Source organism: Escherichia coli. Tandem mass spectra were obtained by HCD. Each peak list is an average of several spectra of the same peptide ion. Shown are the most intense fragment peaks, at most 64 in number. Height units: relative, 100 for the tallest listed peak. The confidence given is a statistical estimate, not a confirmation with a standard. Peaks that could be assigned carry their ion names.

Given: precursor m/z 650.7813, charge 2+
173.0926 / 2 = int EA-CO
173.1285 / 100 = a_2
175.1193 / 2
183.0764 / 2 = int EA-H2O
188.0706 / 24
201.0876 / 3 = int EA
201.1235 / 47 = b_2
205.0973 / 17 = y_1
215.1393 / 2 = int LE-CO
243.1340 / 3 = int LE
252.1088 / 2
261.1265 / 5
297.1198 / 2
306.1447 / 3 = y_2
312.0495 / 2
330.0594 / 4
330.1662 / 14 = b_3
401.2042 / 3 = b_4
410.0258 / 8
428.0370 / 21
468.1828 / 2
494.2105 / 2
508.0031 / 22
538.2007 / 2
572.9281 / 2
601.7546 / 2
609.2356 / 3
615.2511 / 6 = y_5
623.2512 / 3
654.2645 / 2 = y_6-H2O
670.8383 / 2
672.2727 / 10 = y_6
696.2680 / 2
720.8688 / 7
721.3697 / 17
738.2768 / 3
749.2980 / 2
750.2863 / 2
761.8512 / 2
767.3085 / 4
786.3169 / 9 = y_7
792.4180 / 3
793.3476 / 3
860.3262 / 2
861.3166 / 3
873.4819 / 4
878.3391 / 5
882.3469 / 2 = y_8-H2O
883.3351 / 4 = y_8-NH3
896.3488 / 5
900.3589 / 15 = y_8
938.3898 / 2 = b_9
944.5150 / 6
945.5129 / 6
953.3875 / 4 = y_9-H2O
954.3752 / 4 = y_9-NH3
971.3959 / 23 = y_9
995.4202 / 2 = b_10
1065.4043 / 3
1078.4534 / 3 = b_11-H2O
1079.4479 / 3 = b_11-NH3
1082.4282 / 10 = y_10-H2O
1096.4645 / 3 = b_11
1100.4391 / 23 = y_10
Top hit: SLEANNGHDGTW, probability 99%
Elemental formula: C54H77N17O21
Explained intensity: 63%
Backbone bonds with an ion: 9 of 11
Protein: Malate synthase A (aceB, P08997)